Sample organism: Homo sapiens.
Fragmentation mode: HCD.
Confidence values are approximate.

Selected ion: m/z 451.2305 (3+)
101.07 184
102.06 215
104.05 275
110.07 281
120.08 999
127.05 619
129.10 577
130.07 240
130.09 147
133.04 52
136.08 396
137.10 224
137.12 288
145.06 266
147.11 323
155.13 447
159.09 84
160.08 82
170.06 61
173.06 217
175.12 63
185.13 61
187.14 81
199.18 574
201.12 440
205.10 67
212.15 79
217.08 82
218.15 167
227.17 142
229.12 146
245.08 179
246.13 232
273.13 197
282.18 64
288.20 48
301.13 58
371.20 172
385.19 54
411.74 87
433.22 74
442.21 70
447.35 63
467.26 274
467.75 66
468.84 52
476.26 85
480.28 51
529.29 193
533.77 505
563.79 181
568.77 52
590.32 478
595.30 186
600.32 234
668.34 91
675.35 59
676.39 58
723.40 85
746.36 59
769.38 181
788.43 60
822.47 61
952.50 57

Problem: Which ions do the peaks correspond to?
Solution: y1 +K 147.11, y2 +A 218.15, y4 +YV 480.28, y5 +D 595.30, y6 +K 723.40, y7 +V 822.47, y7++ 411.74, y8++ +E 476.26, y9++ +D 533.77, y10++ +L 590.32, b2 +GD 173.06, y1-H2O 129.10, y1-NH3 130.09, y2-NH3 201.12, y8-H2O++ 467.26, y8-NH3++ 467.75, a2 145.06, imm(E) 102.06, imm(Y) 136.08

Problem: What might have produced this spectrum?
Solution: GDLDEVKDYVAK
Match confidence: 99%
Other contenders: -

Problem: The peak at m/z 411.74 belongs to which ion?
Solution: At m/z 411.74 the ion is y7++, which denotes the last 7 residues (VKDYVAK), charge 2+.

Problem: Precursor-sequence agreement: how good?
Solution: Calculated m/z: 451.2295; error: +2.2 ppm.

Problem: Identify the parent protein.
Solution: Myotrophin (MTPN, P58546), residues 13 to 24.